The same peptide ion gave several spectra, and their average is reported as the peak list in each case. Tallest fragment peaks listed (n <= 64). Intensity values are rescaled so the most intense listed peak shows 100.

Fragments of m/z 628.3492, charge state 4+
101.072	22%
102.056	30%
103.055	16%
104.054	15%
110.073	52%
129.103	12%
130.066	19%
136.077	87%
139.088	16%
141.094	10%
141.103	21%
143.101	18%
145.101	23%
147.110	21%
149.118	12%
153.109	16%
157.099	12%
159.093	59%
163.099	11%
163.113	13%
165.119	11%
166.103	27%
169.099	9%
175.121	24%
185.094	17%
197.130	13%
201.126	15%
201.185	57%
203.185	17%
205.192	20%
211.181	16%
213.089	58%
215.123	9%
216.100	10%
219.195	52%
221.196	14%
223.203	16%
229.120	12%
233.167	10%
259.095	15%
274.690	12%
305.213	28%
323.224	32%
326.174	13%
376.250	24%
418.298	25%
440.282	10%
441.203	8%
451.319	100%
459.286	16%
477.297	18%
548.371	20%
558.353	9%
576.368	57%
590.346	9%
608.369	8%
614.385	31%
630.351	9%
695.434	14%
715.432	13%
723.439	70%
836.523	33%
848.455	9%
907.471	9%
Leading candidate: [iTRAQ8plex]-ATVFIFPDLNTGNTTYK[iTRAQ8plex]
Confidence in the match: high, 99%
Mods: an iTRAQ 8-plex tag on the N-terminus and an iTRAQ 8-plex tag on K17
Chemical formula: C102[13C]14H180N26[15N]2O33
Theoretical neutral mass: 2509.3678 Da
Intensity explained: 36%
Bonds covered: 8 of 16
Order taken from the database: F6-T14
Peaks accounted for:
- y1, 451.319
- y2, 614.385
- y3, 715.432
- b1, 376.250
- b2, 477.297
- b3, 576.368
- b4, 723.439
- b5, 836.523
- b2-H2O, 459.286
- b3-H2O, 558.353
- a3, 548.371
- a4, 695.434
- PDL internal, 326.174
- Y immonium, 136.077
- cleaved tag, 305.213

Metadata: The specimen is from Escherichia coli. Fragmented by HCD.